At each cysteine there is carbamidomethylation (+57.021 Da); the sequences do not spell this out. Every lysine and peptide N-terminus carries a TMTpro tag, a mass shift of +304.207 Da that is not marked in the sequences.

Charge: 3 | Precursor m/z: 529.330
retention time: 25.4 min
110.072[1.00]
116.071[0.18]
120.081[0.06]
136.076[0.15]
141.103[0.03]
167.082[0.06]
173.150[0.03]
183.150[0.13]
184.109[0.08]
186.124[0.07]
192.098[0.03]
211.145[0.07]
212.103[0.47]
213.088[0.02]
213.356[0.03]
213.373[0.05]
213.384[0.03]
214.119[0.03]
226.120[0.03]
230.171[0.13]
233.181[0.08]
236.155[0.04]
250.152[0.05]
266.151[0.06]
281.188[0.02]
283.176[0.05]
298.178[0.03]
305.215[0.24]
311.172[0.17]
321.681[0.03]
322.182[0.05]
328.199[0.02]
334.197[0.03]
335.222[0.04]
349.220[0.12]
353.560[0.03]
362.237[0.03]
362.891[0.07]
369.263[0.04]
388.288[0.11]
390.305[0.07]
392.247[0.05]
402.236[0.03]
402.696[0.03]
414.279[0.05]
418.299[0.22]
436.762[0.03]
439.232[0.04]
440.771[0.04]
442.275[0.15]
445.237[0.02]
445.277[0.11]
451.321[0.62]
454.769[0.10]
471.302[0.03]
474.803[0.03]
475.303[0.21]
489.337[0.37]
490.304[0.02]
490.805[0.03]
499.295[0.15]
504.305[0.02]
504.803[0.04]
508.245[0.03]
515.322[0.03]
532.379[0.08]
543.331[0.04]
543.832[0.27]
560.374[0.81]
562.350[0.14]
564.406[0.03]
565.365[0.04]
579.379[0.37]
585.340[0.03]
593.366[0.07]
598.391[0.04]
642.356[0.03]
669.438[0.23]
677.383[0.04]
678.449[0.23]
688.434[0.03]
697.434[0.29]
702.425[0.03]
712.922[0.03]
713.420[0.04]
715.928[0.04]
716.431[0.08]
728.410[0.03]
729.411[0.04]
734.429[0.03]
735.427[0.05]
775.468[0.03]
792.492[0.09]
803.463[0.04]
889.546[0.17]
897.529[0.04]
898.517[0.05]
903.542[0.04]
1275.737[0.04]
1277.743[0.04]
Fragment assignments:
110.072: imm H
184.109: int PN-CO
186.124: int NV-CO
212.103: int PN
214.119: int NV
305.215: tag ion
311.172: int PNV
349.220: b4^2+
390.305: a1
418.299: b1
436.762: y5-NH3^2+
439.232: int PNVQ
445.277: y5^2+
451.321: y1
454.769: b6^2+
489.337: b2
504.305: b7^2+
532.379: a3
560.374: b3
562.350: y2-NH3
579.379: y2
669.438: a4
678.449: y3
697.434: b4
775.468: y4-NH3
792.492: y4
889.546: y5
Proposed peptide: IAAHPNVQK (99%)
Calculated monoisotopic mass: 1584.9597 Da; Intensity explained: 61%; Backbone bonds with an ion: 8 of 8; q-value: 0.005; Source protein: Utrophin (UTRN, P46939); Protein positions: 2197-2205; Protein's organism: Homo sapiens

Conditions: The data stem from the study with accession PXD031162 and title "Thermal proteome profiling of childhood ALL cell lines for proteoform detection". The sample was taken from Homo sapiens. Conditions of this sample: material: cells; health: childhood B cell precursor acute lymphoblastic leukemia; extract: soluble protein after heat treatment; fraction: 57. Proteins were subjected to digestion with trypsin. Note that the data were acquired on Q Exactive HF with HCD fragmentation.